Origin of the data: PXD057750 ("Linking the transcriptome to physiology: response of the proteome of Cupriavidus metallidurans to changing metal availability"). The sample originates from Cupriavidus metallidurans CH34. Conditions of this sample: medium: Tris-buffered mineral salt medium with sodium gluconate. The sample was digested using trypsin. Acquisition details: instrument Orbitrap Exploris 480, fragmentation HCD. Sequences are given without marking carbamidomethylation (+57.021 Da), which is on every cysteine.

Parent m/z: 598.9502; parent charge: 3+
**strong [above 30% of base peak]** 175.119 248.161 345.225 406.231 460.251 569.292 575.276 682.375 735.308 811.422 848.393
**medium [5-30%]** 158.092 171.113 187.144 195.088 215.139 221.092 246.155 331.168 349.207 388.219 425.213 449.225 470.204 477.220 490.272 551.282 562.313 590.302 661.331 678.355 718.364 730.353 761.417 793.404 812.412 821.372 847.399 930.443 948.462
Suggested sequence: FKVDGNCYEIYGTTK (prob. 0.99)
Mods: only the fixed ones
Chemical formula: C80H119N19O26S
Theoretical neutral mass: 1793.8294 Da
Precursor error: -0.4 ppm
Share of listed intensity explained: 39%
Backbone bonds with an ion: 9 of 14
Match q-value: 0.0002
Source protein: PepSY domain-containing protein (Rmet_5578, Q1LBN9)
Residues: 51-65
Order not fixed by the main ion series: F1-D4, G5-N6, T14-K15
Peak labels:
248.161	y2
349.207	y3
406.231	y4
569.292	y5
682.375	y6
811.422	y7
490.272	b4
661.331	b6
331.168	b6(2+)
821.372	b7
388.219	y4-H2O
551.282	y5-H2O
793.404	y7-H2O